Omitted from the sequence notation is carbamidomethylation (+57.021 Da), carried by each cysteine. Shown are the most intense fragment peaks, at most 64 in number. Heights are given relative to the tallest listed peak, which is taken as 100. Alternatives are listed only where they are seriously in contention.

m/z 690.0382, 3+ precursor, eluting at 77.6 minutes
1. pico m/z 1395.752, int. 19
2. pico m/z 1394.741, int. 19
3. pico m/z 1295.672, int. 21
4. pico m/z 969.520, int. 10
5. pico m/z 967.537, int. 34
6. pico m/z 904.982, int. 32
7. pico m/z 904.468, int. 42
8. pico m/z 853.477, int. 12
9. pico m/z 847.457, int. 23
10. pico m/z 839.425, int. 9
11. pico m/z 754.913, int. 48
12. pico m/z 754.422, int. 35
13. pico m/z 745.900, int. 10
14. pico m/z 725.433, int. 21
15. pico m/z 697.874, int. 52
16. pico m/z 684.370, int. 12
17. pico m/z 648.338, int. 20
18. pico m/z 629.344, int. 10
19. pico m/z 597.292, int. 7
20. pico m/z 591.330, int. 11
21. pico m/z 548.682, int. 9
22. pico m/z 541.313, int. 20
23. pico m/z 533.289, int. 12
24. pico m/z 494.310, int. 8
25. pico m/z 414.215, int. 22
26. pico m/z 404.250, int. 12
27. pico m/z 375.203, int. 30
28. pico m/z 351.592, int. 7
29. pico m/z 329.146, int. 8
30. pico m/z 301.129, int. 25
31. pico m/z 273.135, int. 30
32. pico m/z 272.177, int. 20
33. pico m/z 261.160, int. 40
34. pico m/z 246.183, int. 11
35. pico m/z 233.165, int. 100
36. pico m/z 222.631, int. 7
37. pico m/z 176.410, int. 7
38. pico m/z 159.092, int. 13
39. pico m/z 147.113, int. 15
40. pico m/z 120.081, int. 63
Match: LFNWIVDNVNQALHSAVK
Posterior probability: 99%
Not ruled out: nothing close
PTMs: none | Cleavages seen: 12 of 17 | Neutral mass: 2067.093 Da
Ions assigned: 120.081 = imm(F) | 147.113 = y1 | 159.092 = imm(W) | 233.165 = a2 | 246.183 = y2 | 261.160 = b2 | 273.135 = int(NW-CO) | 301.129 = int(NW) | 329.146 = int(VDN) | 375.203 = b3 | 404.250 = y4 | 414.215 = int(NWI) | 541.313 = y5 | 648.338 = y12++ | 684.370 = precursor-NH3+++ | 697.874 = y13++ | 725.433 = y7 | 745.900 = y14-NH3++ | 754.422 = y14++ | 847.457 = y15++ | 853.477 = y8 | 904.468 = y16++ | 967.537 = y9 | 1295.672 = y12 | 1394.741 = y13 | 1395.752 = y13 isotope

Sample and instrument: In terms of species, the sample is from Homo sapiens. enzyme=trypsin. The peptide ions were fragmented by HCD; the mass spectrometer was Q Exactive Plus.